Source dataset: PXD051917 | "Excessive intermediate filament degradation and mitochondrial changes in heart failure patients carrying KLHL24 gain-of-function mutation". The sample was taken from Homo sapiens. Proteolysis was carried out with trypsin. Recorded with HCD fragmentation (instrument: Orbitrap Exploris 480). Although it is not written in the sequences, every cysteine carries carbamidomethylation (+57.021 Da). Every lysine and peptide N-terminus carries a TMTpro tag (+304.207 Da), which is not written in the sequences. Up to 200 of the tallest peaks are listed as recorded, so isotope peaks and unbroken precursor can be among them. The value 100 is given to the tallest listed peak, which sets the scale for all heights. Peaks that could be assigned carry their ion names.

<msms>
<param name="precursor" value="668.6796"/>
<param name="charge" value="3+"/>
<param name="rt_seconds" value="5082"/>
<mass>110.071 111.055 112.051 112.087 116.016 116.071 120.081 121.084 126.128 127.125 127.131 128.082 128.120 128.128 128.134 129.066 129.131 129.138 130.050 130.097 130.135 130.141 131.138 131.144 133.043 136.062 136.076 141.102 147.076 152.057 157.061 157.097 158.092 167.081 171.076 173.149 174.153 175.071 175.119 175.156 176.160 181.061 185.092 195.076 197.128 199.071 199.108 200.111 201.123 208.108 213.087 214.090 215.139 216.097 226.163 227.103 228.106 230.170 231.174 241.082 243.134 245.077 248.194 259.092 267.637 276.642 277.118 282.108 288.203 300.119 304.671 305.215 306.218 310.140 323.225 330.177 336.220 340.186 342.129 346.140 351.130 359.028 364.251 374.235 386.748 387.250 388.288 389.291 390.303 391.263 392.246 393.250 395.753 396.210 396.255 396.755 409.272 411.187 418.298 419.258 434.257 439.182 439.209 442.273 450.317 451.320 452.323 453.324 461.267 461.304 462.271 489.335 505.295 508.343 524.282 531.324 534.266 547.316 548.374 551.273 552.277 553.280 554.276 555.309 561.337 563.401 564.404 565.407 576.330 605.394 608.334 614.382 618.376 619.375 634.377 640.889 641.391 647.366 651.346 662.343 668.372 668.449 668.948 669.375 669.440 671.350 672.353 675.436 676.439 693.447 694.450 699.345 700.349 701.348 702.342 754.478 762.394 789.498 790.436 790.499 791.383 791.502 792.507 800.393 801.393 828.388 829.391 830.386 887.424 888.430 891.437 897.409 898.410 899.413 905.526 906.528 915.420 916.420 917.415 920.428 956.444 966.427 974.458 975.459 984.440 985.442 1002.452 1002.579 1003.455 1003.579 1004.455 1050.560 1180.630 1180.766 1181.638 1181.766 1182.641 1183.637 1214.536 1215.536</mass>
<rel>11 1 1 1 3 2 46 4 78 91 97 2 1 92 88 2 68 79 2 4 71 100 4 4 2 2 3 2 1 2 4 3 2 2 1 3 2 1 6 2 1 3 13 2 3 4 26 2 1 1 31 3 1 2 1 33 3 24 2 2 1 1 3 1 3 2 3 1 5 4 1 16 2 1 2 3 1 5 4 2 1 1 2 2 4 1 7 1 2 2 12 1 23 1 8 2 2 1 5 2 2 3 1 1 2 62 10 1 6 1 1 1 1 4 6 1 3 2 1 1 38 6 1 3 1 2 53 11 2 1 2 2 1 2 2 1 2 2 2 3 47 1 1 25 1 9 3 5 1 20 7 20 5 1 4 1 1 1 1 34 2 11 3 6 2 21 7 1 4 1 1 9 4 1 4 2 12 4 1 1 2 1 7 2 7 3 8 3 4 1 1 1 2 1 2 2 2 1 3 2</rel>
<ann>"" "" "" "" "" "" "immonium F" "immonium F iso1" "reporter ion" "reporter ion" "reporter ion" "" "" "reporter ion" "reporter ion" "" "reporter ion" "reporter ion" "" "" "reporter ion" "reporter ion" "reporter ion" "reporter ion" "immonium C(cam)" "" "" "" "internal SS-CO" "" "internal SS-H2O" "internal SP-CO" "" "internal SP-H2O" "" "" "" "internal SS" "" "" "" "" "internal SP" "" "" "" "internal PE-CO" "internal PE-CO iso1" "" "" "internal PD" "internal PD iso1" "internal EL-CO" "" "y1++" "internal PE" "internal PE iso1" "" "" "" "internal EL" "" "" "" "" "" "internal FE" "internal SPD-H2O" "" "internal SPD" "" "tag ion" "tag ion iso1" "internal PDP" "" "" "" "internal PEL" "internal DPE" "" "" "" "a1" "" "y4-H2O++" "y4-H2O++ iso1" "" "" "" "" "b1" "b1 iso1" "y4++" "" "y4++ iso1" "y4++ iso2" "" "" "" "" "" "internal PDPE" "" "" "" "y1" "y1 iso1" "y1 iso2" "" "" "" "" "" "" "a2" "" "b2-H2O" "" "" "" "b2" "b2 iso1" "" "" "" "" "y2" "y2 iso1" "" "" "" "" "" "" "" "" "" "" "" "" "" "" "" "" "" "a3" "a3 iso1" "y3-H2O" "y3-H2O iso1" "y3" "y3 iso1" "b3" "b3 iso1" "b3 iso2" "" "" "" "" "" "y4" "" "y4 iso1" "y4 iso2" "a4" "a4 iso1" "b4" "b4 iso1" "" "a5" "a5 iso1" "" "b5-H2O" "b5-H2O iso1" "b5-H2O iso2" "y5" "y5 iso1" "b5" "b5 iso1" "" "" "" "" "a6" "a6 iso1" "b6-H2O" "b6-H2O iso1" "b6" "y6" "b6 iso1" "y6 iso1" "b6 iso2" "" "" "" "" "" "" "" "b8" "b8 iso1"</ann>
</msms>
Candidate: SCFESSPDPELK (confidence 0.99)
Modifications: only the fixed ones
Explained intensity: 83%
Backbone bonds with an ion: 11 of 11
Source protein: Serine/arginine repetitive matrix protein 2 (SRRM2, Q9UQ35)
Location: 871-882
Precursor neutral mass: 2003.017 Da
Order not fixed by the main ion series: none